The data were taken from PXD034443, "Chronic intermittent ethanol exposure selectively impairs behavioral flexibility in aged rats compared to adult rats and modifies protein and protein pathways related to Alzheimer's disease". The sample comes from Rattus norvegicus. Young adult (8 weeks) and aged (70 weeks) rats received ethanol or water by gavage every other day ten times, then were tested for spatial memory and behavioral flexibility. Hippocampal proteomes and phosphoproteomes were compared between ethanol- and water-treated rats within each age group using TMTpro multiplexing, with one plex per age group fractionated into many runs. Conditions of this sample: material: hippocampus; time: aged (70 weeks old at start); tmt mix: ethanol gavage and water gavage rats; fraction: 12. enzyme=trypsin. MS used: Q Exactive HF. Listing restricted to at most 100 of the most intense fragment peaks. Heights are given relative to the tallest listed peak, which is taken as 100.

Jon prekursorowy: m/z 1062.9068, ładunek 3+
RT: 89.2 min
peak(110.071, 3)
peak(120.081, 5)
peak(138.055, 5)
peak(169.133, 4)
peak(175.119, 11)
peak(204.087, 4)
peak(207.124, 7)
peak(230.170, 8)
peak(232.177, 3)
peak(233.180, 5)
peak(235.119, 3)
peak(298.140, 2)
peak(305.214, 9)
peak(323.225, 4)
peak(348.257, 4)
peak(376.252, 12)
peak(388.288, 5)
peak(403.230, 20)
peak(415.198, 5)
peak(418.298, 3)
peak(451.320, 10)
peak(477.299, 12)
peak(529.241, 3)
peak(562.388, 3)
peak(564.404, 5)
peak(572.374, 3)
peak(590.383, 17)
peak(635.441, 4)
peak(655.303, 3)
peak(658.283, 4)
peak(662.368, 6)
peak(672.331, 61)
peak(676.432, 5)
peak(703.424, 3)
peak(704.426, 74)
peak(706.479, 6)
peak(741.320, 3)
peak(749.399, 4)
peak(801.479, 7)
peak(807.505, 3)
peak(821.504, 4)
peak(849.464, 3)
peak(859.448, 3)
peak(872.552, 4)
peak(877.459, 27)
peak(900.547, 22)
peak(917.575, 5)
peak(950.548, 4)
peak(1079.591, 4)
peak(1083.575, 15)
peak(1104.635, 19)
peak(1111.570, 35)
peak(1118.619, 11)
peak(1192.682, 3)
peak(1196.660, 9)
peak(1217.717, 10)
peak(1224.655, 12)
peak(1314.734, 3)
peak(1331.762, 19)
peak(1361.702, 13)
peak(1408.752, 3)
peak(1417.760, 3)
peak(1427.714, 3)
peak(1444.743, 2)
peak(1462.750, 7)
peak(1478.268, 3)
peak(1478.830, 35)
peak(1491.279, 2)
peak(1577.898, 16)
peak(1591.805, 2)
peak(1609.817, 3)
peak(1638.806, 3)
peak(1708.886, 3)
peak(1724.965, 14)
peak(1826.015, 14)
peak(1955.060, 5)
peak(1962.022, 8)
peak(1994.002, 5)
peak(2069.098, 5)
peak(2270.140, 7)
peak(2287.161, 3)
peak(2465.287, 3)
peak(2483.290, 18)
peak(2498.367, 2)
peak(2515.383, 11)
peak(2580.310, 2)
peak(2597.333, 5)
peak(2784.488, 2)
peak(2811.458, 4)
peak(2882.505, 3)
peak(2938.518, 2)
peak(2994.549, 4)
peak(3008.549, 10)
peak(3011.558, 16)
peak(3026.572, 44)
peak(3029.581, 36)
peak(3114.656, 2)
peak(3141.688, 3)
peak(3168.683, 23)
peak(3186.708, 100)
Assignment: (+304.21)-ATLNPVW(+31.99)NETFVFNLK(+304.21)PGDVER (strong, 90%)
Mods: a TMTpro tag on the N-terminus, dioxidation on W7 and a TMTpro tag on K16
Molecular formula: C133[13C]14H226N32[15N]4O42
Precursor mass error: -0.7 ppm
Protein's organism: Rattus norvegicus
Order not fixed by the main ion series: P17-D19, V20-E21
Marked peaks: {"120.081": "imm F", "175.119": "y(1)", "305.214": "tag ion", "348.257": "a(1)", "376.252": "b(1)", "403.230": "y(3)", "415.198": "internal PVW(+31.99)", "477.299": "b(2)", "529.241": "internal NPVW(+31.99)", "562.388": "a(3)", "572.374": "b(3)-H2O", "590.383": "b(3)", "655.303": "y(6)-NH3", "658.283": "internal PVW(+31.99)NE", "672.331": "y(6)", "676.432": "a(4)", "704.426": "b(4)", "801.479": "b(5)", "807.505": "internal FNLK(+304.21)", "872.552": "a(6)", "900.547": "b(6)", "1104.635": "y(7)", "1118.619": "b(7)", "1217.717": "y(8)", "1314.734": "y(9)-NH3", "1331.762": "y(9)", "1361.702": "b(9)", "1444.743": "b(10)-H2O", "1462.750": "b(10)", "1478.830": "y(10)", "1577.898": "y(11)", "1591.805": "b(11)-H2O", "1609.817": "b(11)", "1708.886": "b(12)", "1724.965": "y(12)", "1826.015": "y(13)", "1955.060": "y(14)", "2069.098": "y(15)", "2270.140": "y(16)-NH3", "2287.161": "y(16)", "2465.287": "y(18)-H2O", "2483.290": "y(18)", "2498.367": "b(16)-NH3", "2515.383": "b(16)", "2580.310": "y(19)-NH3", "2597.333": "y(19)", "2784.488": "b(19)", "2811.458": "y(21)", "3186.708": "prec"}